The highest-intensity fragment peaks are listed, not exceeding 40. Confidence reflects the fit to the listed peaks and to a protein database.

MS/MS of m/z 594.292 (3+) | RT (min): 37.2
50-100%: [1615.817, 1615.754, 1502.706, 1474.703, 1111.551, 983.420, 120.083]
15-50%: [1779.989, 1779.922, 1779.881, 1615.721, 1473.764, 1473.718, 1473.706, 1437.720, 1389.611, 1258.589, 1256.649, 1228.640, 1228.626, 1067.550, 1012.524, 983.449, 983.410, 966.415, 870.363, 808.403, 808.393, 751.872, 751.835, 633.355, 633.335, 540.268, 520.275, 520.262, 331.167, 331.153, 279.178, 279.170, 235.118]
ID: DMPHNQFIKM[Oxidation]MIIF
Certainty: likely
Alternative assignments: DMPHNQFIKMM[Oxidation]IIF (unlikely)
Species: Homo sapiens; Measured neutral mass: 1779.854 Da
Fragment annotation (top candidate): imm(F) 120.083, internal-PH 235.118, y2 279.170, internal-IKM[Oxidation]M 520.262, b12^2 751.835, b13^2 808.393, b7 870.363, b8-NH3 966.415, b8 983.449, b9 1111.551, b10 1258.589, b11 1389.611, y11 1437.720, a12 1474.703, b12 1502.706, b13 1615.754

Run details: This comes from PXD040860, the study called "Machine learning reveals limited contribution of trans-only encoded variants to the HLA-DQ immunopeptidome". The sample analysed here came from Homo sapiens. Keep in mind that nobody digested this sample with a protease before measuring it. Recorded on TripleTOF 5600.